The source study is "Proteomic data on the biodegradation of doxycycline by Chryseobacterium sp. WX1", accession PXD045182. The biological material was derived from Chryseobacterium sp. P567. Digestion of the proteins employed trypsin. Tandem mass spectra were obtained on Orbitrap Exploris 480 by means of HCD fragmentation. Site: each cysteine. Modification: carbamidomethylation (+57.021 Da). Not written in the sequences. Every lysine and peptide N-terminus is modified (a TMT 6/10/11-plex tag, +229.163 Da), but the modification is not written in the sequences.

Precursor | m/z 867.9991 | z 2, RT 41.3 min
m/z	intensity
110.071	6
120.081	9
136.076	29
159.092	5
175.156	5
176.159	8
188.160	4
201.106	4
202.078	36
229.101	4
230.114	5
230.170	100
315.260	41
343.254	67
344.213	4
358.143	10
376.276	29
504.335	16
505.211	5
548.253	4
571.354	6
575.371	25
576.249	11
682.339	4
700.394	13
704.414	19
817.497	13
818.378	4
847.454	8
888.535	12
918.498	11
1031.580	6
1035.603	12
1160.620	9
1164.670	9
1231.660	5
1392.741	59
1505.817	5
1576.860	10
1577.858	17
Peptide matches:
1. LPMEFAIEAQK - firm, 99%
Modifications: only the fixed ones; Elemental formula: C74[13C]8H133N15[15N]2O21S; Calculated monoisotopic mass: 1733.9792 Da; Bonds covered: 8 of 10; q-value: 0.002
Fragment annotation: y1 376.276 | y2 504.335 | y3 575.371 | y4 704.414 | y5 817.497 | y6 888.535 | y7 1035.603 | y10 1392.741 | b1 343.254 | b4 700.394 | b5 847.454 | b6 918.498 | b7 1031.580 | b8 1160.620 | b9 1231.660 | a1 315.260 | int. PM-CO 201.106 | int. PM 229.101 | int. PME 358.143 | int. PMEF 505.211 | int. PMEFA 576.249 | F immonium 120.081 | whole tag 230.170